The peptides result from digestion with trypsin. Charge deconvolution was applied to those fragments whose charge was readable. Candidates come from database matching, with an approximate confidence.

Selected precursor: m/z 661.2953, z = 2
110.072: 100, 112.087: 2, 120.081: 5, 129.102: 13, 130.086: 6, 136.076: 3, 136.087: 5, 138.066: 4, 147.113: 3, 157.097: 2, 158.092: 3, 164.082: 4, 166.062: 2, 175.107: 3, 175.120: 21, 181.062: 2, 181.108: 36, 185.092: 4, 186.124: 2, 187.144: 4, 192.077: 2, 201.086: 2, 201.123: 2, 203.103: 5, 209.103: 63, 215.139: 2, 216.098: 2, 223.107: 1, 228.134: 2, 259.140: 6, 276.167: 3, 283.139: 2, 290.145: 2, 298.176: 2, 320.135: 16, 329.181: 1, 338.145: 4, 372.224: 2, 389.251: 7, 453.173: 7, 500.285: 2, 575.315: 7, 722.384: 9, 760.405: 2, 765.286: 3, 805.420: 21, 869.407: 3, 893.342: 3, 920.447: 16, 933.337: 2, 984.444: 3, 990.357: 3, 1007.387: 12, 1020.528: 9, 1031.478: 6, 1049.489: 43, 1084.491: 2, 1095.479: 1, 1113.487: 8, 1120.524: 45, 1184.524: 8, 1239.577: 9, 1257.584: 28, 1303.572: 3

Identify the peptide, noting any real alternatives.
HAEDM[Oxidation]FGELTR (prob. 99%)

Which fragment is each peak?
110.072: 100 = immonium H, 112.087: 2 = immonium R-NH3, 120.081: 5 = immonium F, 129.102: 13 = n/a, 130.086: 6 = n/a, 136.076: 3 = n/a, 136.087: 5 = n/a, 138.066: 4 = n/a, 147.113: 3 = n/a, 157.097: 2 = n/a, 158.092: 3 = y1-NH3+, 164.082: 4 = n/a, 166.062: 2 = n/a, 175.107: 3 = n/a, 175.120: 21 = y1+, 181.062: 2 = n/a, 181.108: 36 = a2+, 185.092: 4 = n/a, 186.124: 2 = n/a, 187.144: 4 = LT-CO internal, 192.077: 2 = n/a, 201.086: 2 = AE internal, 201.123: 2 = n/a, 203.103: 5 = n/a, 209.103: 63 = b2+, 215.139: 2 = LT internal, 216.098: 2 = n/a, 223.107: 1 = n/a, 228.134: 2 = n/a, 259.140: 6 = y2-NH3+, 276.167: 3 = y2+, 283.139: 2 = n/a, 290.145: 2 = n/a, 298.176: 2 = n/a, 320.135: 16 = b3-H2O+, 329.181: 1 = n/a, 338.145: 4 = b3+, 372.224: 2 = y3-NH3+, 389.251: 7 = y3+, 453.173: 7 = b4+, 500.285: 2 = y4-H2O+, 575.315: 7 = y5+, 722.384: 9 = y6+, 760.405: 2 = n/a, 765.286: 3 = n/a, 805.420: 21 = y7-CH4SO+, 869.407: 3 = n/a, 893.342: 3 = n/a, 920.447: 16 = y8-CH4SO+, 933.337: 2 = b8+, 984.444: 3 = y8+, 990.357: 3 = n/a, 1007.387: 12 = n/a, 1020.528: 9 = n/a, 1031.478: 6 = n/a, 1049.489: 43 = y9-CH4SO+, 1084.491: 2 = n/a, 1095.479: 1 = y9-H2O+, 1113.487: 8 = y9+, 1120.524: 45 = y10-CH4SO+, 1184.524: 8 = y10+, 1239.577: 9 = n/a, 1257.584: 28 = n/a, 1303.572: 3 = n/a

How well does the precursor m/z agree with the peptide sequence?
The calculated value is m/z 661.2957, and the resulting error is -0.6 ppm.

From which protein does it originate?
Wiskott-Aldrich syndrome protein family member (LOC118271576, A0A2H1W8Z2, Spodoptera frugiperda), residues 49 to 59 (shared; other genes: 1).

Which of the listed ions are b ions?
b2, b3, b4 and b8.